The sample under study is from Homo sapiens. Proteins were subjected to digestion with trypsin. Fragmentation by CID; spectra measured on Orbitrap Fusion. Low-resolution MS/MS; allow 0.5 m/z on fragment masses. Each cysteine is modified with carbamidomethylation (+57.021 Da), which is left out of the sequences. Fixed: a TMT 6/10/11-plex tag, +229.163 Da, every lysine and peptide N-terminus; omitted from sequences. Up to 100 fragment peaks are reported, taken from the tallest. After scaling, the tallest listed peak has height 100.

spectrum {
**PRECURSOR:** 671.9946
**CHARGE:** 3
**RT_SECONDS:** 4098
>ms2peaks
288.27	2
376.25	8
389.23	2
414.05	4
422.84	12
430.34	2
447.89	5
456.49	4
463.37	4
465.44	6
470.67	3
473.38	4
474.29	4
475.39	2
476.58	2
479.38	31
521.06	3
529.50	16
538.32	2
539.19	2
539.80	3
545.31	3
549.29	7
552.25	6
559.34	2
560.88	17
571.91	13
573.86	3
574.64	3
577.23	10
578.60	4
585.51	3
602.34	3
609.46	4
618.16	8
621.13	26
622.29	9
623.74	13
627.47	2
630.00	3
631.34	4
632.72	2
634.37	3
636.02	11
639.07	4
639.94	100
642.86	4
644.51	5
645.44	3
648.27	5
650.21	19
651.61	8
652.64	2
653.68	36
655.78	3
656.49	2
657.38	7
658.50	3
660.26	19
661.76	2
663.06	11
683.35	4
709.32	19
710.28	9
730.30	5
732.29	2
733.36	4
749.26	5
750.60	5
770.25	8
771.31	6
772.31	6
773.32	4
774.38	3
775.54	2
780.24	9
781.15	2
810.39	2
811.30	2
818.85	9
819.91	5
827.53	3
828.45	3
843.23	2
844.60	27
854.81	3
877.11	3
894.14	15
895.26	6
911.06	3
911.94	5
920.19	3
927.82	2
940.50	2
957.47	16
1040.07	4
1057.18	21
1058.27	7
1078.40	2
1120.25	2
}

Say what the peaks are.
y3 = 389.23 | y4 = 549.29 | y5 = 709.32 | y6 = 780.24 | y7 = 894.14 | y8 = 1057.18 | y8^2 = 529.50 | b3 = 545.31 | b4 = 602.34 | b5 = 730.30 | b6 = 844.60 | b6^2 = 422.84 | b7 = 957.47 | b7^2 = 479.38 | b8^2 = 560.88 | b9^2 = 618.16 | b10^2 = 653.68 | y5 M+1 = 710.28 | y6 M+1 = 781.15 | y7 M+1 = 895.26 | y8 M+1 = 1058.27

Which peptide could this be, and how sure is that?
1. SLDGQNIYNACCTLR (prob. 0.99)

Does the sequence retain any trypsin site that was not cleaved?
No site was missed.